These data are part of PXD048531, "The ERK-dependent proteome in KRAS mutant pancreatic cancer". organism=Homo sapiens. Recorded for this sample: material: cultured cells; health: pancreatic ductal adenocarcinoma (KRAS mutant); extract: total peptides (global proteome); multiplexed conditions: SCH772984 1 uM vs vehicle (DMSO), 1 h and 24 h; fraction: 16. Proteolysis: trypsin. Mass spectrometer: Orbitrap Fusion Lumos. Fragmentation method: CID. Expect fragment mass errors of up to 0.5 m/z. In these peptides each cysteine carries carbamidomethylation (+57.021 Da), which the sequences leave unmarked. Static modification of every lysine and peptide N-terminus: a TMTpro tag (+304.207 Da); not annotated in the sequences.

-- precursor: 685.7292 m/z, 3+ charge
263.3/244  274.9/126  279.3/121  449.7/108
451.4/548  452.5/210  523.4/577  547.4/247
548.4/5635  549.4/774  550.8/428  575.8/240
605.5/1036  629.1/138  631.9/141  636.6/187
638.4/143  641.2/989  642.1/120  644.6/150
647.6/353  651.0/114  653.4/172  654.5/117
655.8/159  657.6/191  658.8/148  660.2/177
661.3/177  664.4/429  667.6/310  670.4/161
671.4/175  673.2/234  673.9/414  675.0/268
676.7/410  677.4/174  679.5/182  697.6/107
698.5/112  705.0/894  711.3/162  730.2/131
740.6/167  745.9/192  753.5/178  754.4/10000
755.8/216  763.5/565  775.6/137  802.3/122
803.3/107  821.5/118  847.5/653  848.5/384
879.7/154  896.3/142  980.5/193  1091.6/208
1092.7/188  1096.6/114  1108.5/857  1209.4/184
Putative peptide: FLTSDNNIAQVPK [0.99]
Modifications: only the fixed ones; Error: +0.0 ppm; Matched intensity: 62%; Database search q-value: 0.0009; Organism: Homo sapiens; Neutral mass: 2054.166 Da
Annotated peaks: 451.4 y1+ | 547.4 b2-H2O+ | 548.4 y2+ | 549.4 y2+ isotope | 605.5 b8++ | 641.2 b9++ | 647.6 y3+ | 705.0 b10++ | 754.4 b11++